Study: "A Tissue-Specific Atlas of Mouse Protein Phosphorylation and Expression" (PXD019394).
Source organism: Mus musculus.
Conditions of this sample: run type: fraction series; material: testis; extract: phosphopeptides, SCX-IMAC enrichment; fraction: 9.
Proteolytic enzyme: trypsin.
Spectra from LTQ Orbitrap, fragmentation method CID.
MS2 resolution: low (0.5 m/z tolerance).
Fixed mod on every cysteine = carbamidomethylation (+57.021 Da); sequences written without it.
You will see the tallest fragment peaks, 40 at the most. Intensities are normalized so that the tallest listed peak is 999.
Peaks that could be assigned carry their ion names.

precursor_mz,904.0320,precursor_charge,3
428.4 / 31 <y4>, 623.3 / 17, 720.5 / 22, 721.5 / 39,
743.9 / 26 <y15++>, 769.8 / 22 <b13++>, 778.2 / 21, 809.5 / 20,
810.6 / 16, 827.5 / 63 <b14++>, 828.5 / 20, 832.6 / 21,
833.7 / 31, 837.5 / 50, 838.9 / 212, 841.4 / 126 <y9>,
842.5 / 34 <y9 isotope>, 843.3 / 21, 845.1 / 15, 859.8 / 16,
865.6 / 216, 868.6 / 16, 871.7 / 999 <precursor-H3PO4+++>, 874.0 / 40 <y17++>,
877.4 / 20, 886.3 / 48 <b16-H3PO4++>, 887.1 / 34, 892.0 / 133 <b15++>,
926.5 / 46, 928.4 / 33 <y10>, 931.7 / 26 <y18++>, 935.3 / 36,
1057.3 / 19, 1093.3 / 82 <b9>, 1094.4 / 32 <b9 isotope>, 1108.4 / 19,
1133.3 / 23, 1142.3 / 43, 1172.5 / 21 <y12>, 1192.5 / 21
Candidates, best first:
- LS[Phospho]KS[Phospho]GSEDEMKDADESPGSGDAPLK	0.35
- LS[Phospho]KSGS[Phospho]EDEMKDADESPGSGDAPLK	0.30
- LSKS[Phospho]GS[Phospho]EDEMKDADESPGSGDAPLK	0.25
Localization is not certain.
From protein: Calmegin (Clgn, P52194) | Residues: 577-601